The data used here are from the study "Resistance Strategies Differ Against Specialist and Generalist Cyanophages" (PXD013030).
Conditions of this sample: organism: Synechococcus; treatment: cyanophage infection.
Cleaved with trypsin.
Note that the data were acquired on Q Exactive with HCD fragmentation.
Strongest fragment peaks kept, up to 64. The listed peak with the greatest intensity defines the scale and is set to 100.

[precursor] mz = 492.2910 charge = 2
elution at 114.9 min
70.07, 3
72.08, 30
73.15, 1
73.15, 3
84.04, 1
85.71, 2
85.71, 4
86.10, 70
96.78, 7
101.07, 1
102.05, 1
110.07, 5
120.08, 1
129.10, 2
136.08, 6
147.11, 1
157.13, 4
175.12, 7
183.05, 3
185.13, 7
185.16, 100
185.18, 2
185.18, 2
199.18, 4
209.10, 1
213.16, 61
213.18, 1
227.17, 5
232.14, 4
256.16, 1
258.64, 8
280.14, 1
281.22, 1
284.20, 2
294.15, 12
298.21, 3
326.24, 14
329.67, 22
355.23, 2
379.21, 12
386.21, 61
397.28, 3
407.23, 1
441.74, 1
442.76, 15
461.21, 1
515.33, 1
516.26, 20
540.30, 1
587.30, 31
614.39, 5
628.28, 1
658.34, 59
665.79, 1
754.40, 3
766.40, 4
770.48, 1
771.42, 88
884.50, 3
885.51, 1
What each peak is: 175.12 -> y_1 +R, 232.14 -> y_2 +G, 379.21 -> y_3 +F, 516.26 -> y_4 +H, 258.64 -> y_4++, 587.30 -> y_5 +A, 294.15 -> y_5++, 658.34 -> y_6 +A, 329.67 -> y_6++, 771.42 -> y_7 +L, 386.21 -> y_7++, 442.76 -> y_8++ +I, 213.16 -> b_2 +VI, 326.24 -> b_3 +L, 397.28 -> b_4 +A, 754.40 -> y_7-NH3, 185.16 -> a_2, 157.13 -> int LA-CO, 185.13 -> int LA, 199.18 -> int IL-CO, 209.10 -> int AH, 227.17 -> int IL, 256.16 -> int LAA, 280.14 -> int AAH, 298.21 -> int ILA, 72.08 -> imm. V, 86.10 -> imm. L/I, 110.07 -> imm. H, 120.08 -> imm. F
Potential peptides:
1) VILAAHFGR (0.99)
Matched intensity: 91%
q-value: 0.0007
Observed mass: 982.567 Da
Stretches of unproven order: none